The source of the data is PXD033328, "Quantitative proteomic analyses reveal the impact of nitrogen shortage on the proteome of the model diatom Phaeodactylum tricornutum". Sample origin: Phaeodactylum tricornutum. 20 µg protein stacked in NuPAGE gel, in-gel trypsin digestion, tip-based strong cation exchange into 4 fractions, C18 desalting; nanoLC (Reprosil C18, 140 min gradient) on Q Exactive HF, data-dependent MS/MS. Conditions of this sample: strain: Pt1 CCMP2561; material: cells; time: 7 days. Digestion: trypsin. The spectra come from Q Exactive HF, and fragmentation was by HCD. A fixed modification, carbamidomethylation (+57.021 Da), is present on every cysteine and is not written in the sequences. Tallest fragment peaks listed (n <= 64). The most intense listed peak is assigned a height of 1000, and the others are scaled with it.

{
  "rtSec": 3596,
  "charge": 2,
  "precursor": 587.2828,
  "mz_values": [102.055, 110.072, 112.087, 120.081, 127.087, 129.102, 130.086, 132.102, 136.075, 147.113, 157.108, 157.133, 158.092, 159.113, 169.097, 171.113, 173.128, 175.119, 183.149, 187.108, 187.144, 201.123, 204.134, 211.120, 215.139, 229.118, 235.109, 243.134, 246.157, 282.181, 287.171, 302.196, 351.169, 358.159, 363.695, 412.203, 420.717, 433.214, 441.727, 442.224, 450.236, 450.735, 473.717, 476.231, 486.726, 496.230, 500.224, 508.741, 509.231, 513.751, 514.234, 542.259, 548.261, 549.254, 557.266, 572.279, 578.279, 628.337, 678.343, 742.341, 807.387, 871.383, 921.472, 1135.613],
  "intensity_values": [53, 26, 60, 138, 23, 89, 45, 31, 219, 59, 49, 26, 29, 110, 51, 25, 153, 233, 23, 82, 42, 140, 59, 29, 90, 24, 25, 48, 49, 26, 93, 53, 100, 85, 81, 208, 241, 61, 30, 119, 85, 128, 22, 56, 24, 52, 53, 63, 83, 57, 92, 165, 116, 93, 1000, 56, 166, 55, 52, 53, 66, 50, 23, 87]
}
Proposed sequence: [+43.0058]-AIQQGNSEGAR
Confidence in the match: 0.40
Next best: none in contention
Observed mass: 1172.551 Da
Fragment ions:
immonium E: 102.055
immonium R-NH3: 112.087
y1-H2O: 157.108
y1-NH3: 158.092
y1: 175.119
y2: 246.157
y9 2+: 473.717
precursor-H2O 2+: 578.279
b7: 742.341
b8: 871.383